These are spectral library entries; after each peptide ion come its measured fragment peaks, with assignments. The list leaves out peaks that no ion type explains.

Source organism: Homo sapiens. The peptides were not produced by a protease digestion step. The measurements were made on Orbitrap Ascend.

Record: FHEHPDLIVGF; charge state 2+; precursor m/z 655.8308
110.071	0.018 = immonium H
120.081	0.152 = immonium F
166.087	0.133 = y1
205.098	0.026 = y2-18
223.108	0.181 = y2
285.135	0.036 = b2
322.177	0.051 = y3
326.172	0.037 = int. PDL
414.178	0.023 = b3
551.234	0.090 = b4
646.826	0.018 = prec-18^2+
763.316	0.211 = b6
848.403	0.032 = a7
876.402	0.795 = b7
961.493	0.258 = a8
971.477	0.022 = b8-18
989.486	1.000 = b8
1060.557	0.034 = a9
1088.556	0.271 = b9
1145.573	0.068 = b10
Chance of being right: 99%

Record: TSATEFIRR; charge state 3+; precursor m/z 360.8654
120.081	0.149 = immonium F
159.077	0.025 = int. SA
161.092	0.122 = a2
171.077	0.040 = b2-18
175.119	0.242 = y1
189.087	0.035 = b2
203.102	0.056 = int. TE-28
231.098	0.043 = int. TE
242.114	0.026 = b3-18
260.125	0.021 = b3
378.167	0.021 = int. TEF
427.276	0.055 = y3-17
574.347	0.158 = y4-17
591.374	0.214 = y4
703.390	0.103 = y5-17
804.436	0.070 = y6-17
821.463	0.444 = y6
874.490	0.065 = y7-18
892.500	0.842 = y7
961.524	0.124 = y8-18
979.532	1.000 = y8
Chance of being right: 99%

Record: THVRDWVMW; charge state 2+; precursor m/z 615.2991
159.092	0.057 = immonium W
205.097	0.195 = y1
239.114	0.094 = b2
305.159	0.014 = b5^2+
336.138	0.185 = y2
338.182	0.020 = b3
438.725	0.010 = b7-18^2+
494.283	0.016 = b4
609.310	0.070 = b5
767.397	0.101 = a6
795.391	0.352 = b6
866.463	0.436 = a7
892.414	0.061 = y6
894.460	1.000 = b7
991.484	0.201 = y7
997.505	0.143 = a8
1008.473	0.014 = b8-17
1025.500	0.629 = b8
1128.542	0.040 = y8
1229.586	0.212 = prec
Chance of being right: 99%

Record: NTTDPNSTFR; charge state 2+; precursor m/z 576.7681
175.119	0.034 = y1
188.103	0.099 = a2
198.087	0.018 = b2-18
199.072	0.030 = b2-17
216.098	0.130 = b2
299.135	0.042 = b3-18
352.672	0.017 = y6-17^2+
414.162	0.049 = b4-18
415.147	0.021 = b4-17
460.218	0.056 = y8-18^2+
510.267	0.025 = y4
519.743	0.018 = y9^2+
624.309	0.020 = y5
704.334	0.028 = y6-17
721.363	1.000 = y6
836.390	0.260 = y7
919.430	0.021 = y8-18
937.438	0.428 = y8
Chance of being right: 99%

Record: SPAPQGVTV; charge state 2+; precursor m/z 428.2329
118.086	0.263 = y1
157.097	0.186 = a2
185.092	0.143 = b2
201.124	0.230 = y2-18
219.134	1.000 = y2
238.119	0.082 = b3-18
256.129	0.102 = b3
283.141	0.293 = int. PQG
382.210	0.286 = int. PQGV
481.240	0.110 = b5
483.257	0.130 = int. PQGVT
538.262	0.482 = b6
550.301	0.080 = int. PAPQGV
582.329	0.189 = y6-18
609.338	0.283 = a7
619.320	0.165 = b7-18
637.331	0.706 = b7
710.384	0.082 = a8
720.371	0.235 = b8-18
738.378	0.154 = b8
Chance of being right: 95%